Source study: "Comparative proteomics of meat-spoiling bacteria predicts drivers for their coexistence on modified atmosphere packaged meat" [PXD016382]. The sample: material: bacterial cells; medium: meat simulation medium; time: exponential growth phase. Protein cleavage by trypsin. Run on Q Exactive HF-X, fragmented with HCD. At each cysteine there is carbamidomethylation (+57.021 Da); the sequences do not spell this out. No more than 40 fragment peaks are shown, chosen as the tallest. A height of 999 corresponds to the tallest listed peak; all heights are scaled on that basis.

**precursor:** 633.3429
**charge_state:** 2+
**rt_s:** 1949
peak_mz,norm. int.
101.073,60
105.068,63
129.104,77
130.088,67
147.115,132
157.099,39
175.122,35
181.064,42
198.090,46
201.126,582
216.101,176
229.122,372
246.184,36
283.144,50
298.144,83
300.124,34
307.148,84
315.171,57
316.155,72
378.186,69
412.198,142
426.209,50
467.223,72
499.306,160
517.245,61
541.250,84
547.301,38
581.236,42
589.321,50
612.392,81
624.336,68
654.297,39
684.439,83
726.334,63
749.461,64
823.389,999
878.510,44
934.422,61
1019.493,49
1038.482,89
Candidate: ATTNEHLGPIGR
How sure: 0.90
Mods: none | Monoisotopic mass: 1264.6524 Da | Share of listed intensity explained: 9% | Taxon: Brochothrix thermosphacta | Observed mass: 1264.671 Da | Order not shown by the fragments: A1-T2, T3-H6, G8-G11
Assigned peaks: 499.31 is y5 | 612.39 is y6 | 624.34 is parent-H2O++ | 654.30 is b6 | 547.30 is y10++ | 175.12 is y1
Likely interfering peptide: DLSQPGQYACK (2+, m/z 633.80): 147.12 is y1 | 229.12 is b2 | 307.15 is y2 | 316.16 is b3 | 378.19 is y3 | 541.25 is y4 | 726.33 is y6 | 823.39 is y7 | 1038.48 is y9